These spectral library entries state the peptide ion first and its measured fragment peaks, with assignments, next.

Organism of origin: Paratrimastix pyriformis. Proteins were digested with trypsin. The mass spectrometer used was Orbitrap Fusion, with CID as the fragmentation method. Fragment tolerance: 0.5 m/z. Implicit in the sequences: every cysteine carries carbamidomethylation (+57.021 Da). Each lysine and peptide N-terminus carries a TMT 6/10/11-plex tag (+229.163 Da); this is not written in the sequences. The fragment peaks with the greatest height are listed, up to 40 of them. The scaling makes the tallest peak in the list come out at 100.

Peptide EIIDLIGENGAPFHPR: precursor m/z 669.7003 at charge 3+
272.17[25] (y2)
327.41[16] (y5++)
407.48[7] (b5++)
409.22[11] (y3)
448.28[6] (y8++)
463.78[7] (b6++)
492.50[8] (b7++)
532.81[8]
541.41[22] (y10++)
556.27[5] (y4)
585.35[5] (b3)
598.01[8] (y11++)
642.56[100] (b10++)
643.82[7]
653.38[86] (y5)
654.50[60]
658.27[6]
664.00[5] (precursor-H2O+++)
700.40[34] (b4)
701.58[13] (b4 M+1)
724.39[8] (y6)
781.46[20] (y7)
782.59[12] (y7 M+1)
813.53[48] (b5)
814.68[25] (b5 M+1)
854.81[11]
860.48[8]
868.87[62] (b14++)
895.49[16] (y8)
896.60[7] (y8 M+1)
926.58[41] (b6)
927.68[25] (b6 M+1)
983.60[7] (b7)
1064.47[7] (y10-NH3)
1081.59[14] (y10)
1082.52[9] (y10 M+1)
1112.77[7] (b8)
1113.73[5] (b8 M+1)
1354.94[8] (b11)
1355.85[8] (b11 M+1)
Confidence: 99%

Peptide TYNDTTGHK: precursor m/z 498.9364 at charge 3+
230.29[22]
257.31[44] (y2++)
268.18[8]
285.74[37] (y3++)
336.35[24] (y4++)
369.05[6]
376.33[64] (y1)
377.53[16]
386.89[89] (y5++)
389.98[6]
403.41[6]
445.45[20]
454.42[24] (b6-H2O++)
466.66[15]
472.49[10]
477.01[6]
478.24[15]
481.24[10]
483.45[9]
484.38[15]
487.07[42]
490.05[10]
492.99[100] (precursor-H2O+++)
513.33[23] (y2)
546.36[26]
560.33[18] (b8++)
569.27[14]
570.24[31] (y3)
608.31[7] (b3)
630.39[6]
669.08[9]
669.94[12]
670.89[14]
671.53[7] (y4)
723.36[67] (b4)
724.45[9] (b4 M+1)
824.35[14] (b5)
841.44[9]
925.65[13] (b6)
982.70[22]
Confidence: 99%